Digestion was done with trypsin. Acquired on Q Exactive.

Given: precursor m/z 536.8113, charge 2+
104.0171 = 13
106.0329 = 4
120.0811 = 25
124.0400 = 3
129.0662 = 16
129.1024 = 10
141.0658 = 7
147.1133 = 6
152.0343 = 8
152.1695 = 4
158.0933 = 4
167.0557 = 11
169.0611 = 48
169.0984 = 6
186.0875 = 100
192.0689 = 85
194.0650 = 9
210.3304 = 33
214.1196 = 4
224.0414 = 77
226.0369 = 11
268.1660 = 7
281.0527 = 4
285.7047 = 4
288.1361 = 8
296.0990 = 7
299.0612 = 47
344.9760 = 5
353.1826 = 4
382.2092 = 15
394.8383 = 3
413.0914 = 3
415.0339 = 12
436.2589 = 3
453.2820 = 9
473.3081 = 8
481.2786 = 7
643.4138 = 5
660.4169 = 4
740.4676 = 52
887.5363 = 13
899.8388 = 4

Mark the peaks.
120.0811 imm. F
129.1024 y1-H2O
147.1133 y1
158.0933 a2
169.0611 b2-NH3
186.0875 b2
268.1660 internal PAV
382.2092 internal PAVN
473.3081 y4
481.2786 internal PAVNV
643.4138 y6
740.4676 y7
887.5363 y8

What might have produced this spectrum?
1. GQFPAVNVLK, near certain

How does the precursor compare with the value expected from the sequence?
+0.3 ppm, based on a calculated m/z of 536.8111.

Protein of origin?
Flagellum-specific ATP synthase (fliI, P23445), residues 342 to 351.

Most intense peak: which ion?
The peak at m/z 186.0875 is the ion b2, which here means the first 2 residues (GQ), charge 1+.